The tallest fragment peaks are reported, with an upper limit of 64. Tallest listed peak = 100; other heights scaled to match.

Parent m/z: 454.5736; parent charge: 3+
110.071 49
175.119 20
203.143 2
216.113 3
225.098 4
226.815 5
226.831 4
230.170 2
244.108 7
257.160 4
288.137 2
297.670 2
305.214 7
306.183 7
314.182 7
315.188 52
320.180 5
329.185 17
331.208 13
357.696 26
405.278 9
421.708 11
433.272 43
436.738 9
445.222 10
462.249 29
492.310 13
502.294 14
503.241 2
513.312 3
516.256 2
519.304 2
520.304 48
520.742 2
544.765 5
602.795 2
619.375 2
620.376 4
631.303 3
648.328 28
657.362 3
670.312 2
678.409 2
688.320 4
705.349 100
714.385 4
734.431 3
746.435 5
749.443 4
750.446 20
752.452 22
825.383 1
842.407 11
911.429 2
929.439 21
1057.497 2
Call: [+304.2071]-QSHGWMGVR
P(correct): 99%
Next best: none
PTMs: a TMTpro tag on the N-terminus
Calculated monoisotopic mass: 1360.6995 Da
Source protein: Nicotinate-nucleotide adenylyltransferase (Bd2547, Q6MK64)
Protein positions: 120-128
Measured neutral mass: 1360.699 Da
Order taken from the database: none
Labelled peaks: 175.119 y1, 331.208 y3, 462.249 y4, 648.328 y5, 705.349 y6, 842.407 y7, 421.708 y7²⁺, 929.439 y8, 433.272 b1, 520.304 b2, 657.362 b3, 329.185 b3²⁺, 714.385 b4, 357.696 b4²⁺, 516.256 b6²⁺, 544.765 b7²⁺, 257.160 y2-NH3, 314.182 y3-NH3, 445.222 y4-NH3, 631.303 y5-NH3, 688.320 y6-NH3, 825.383 y7-NH3, 911.429 y8-H2O, 502.294 b2-H2O, 320.180 b3-H2O²⁺, 405.278 a1, 492.310 a2, 216.113 internal-GW-CO, 225.098 internal-SH, 244.108 internal-GW, 288.137 internal-MGV, 110.071 imm H, 305.214 intact tag

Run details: Species sampled: Bdellovibrio bacteriovorus HD100. The sample: strain: HD100 and K-12 MG1655; material: cell pellet; genotype: wild type; medium: Ca/HEPES buffer. Proteins were cut into peptides with trypsin. Mass spectrometer: Orbitrap Fusion Lumos.